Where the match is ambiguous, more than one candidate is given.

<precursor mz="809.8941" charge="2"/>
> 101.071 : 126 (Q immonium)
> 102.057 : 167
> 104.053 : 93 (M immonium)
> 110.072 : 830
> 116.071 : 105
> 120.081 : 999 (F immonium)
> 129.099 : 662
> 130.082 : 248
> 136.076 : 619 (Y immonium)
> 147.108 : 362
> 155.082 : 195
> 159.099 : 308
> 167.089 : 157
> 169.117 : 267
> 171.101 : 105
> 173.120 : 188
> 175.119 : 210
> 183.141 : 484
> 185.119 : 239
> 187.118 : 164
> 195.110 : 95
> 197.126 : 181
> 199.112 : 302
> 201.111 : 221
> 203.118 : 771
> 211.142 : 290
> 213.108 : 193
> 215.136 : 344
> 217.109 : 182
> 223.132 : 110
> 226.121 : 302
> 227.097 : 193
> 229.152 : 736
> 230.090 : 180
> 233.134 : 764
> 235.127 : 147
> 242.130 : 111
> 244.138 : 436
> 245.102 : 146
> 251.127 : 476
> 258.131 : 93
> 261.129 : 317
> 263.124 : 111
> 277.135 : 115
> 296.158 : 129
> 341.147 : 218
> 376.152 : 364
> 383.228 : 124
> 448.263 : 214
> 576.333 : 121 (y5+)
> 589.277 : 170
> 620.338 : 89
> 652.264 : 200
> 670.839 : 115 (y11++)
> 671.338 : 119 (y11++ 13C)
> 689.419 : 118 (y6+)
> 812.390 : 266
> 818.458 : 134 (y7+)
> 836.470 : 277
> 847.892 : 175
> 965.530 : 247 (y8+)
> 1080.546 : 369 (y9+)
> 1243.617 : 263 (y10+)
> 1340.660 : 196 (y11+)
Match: FMPYDFEIQTLSK, almost certain, 99%
Chemical formula: C76H111N15O22S | Calculated mass: 1617.7749 Da | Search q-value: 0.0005

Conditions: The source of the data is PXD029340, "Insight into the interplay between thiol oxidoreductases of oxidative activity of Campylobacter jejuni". Material from Campylobacter jejuni subsp. jejuni 81116 was analysed. Periplasmic extracts (TSE osmotic shock), TCA precipitation, TCEP reduction, MMTS blocking, trypsin digestion, Oasis SPE; nanoAcquity UPLC BEH C18 (160 min ACN gradient) coupled to Q Exactive; pooled samples also measured in three m/z ranges. Sample conditions: strain: 81116; genome: CP000814; material: cells; extract: periplasmic proteins (osmotic shock, TCA precipitation); medium: BHI with 5% fetal bovine serum; time: 16-18 h; setting: microaerobic, 37 °C. Peptides were generated by digestion with trypsin. Recorded on Q Exactive.